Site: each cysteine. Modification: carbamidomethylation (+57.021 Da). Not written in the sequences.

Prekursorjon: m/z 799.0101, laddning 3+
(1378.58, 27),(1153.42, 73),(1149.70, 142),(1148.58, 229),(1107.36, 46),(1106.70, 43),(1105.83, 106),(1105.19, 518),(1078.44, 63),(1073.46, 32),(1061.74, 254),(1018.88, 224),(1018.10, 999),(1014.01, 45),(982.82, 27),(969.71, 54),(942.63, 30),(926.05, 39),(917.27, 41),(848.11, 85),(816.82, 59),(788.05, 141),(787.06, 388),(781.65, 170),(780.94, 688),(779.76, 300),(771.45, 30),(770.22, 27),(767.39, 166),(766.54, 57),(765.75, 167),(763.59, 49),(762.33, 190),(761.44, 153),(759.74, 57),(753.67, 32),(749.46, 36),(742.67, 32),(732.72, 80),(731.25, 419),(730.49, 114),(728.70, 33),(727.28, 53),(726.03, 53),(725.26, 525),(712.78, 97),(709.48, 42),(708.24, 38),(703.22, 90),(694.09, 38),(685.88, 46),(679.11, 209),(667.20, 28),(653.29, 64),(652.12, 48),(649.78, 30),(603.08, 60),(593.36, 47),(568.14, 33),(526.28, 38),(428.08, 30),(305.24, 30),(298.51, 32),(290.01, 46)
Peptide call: VSSSPSSEESSFSDTNDSHPSPK, high, 99%
Backbone bonds with an ion: 8 of 22
Protein: Ubiquinol oxidase (KP509_34G018300, A0A8T2QJ31)
Organism: Ceratopteris richardii
Marked peaks:
649.78 → b(13)²⁺
679.11 → y(19)³⁺
731.25 → y(21)-H2O³⁺
761.44 → b(8)
767.39 → y(7)
926.05 → y(17)²⁺
1018.10 → y(19)²⁺
1061.74 → y(20)²⁺
1105.19 → y(21)²⁺
1148.58 → y(22)²⁺

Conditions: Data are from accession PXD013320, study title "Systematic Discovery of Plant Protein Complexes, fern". The sample comes from Ceratopteris richardii. Sample conditions: run type: fraction series; material: frond extract; extract: native extract, size exclusion chromatography. The digestion used trypsin. The mass spectrometer used for acquisition was Orbitrap Fusion. Fragments were measured at unit resolution, so match them within 0.5 m/z.